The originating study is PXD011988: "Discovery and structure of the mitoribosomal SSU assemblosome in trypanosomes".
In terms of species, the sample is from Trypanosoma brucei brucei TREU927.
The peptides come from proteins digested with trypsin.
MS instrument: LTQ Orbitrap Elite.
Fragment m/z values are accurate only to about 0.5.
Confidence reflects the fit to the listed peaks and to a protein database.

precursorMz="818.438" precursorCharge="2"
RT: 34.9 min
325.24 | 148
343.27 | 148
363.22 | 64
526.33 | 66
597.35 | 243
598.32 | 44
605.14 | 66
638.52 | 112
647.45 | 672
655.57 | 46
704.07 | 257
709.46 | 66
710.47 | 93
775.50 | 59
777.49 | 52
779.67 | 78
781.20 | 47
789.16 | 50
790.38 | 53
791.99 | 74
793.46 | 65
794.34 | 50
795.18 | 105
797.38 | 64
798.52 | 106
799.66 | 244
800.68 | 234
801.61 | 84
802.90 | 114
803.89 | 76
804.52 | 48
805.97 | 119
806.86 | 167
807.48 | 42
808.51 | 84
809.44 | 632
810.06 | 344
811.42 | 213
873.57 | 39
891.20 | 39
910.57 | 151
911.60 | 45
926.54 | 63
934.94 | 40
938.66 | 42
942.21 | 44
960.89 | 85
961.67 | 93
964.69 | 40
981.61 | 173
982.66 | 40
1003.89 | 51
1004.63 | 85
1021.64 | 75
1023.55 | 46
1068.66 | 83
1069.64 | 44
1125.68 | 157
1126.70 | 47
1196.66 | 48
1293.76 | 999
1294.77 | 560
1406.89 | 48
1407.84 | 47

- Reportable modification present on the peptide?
  Negative.

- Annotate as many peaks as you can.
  {"363.22": "y3", "526.33": "y4", "597.35": "y5", "710.47": "y6", "811.42": "y7", "910.57": "y8", "981.61": "y9", "1068.66": "y10", "1125.68": "y11", "1196.66": "y12", "1293.76": "y13", "647.45": "y13++", "1406.89": "y14", "704.07": "y14++", "343.27": "b3", "926.54": "b10", "793.46": "y7-H2O", "325.24": "b3-H2O", "709.46": "b8-NH3", "807.48": "b9-H2O", "808.51": "b9-NH3", "1021.64": "b11-H2O", "638.52": "b7-NH3 or y13-H2O++", "809.44": "p-H2O++", "598.32": "y5 M+1", "911.60": "y8 M+1", "982.66": "y9 M+1", "1069.64": "y10 M+1", "1126.70": "y11 M+1", "1294.77": "y13 M+1", "1407.84": "y14 M+1"}

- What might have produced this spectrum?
  QTIPAGSAVTIAYSTR
Est. probability: 0.99

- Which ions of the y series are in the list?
  y3, y4, y5, y6, y7, y8, y9, y10, y11, y12, y13 and y14.

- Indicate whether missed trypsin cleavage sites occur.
  Missed cleavages: none.

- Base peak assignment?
  Assignment for m/z 1293.76: y13, i.e. the last 13 residues (PAGSAVTIAYSTR), charge 1+.

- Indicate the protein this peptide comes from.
  SET domain-containing protein (Tb04.2L9.370, Q581V5), residues 279 to 294.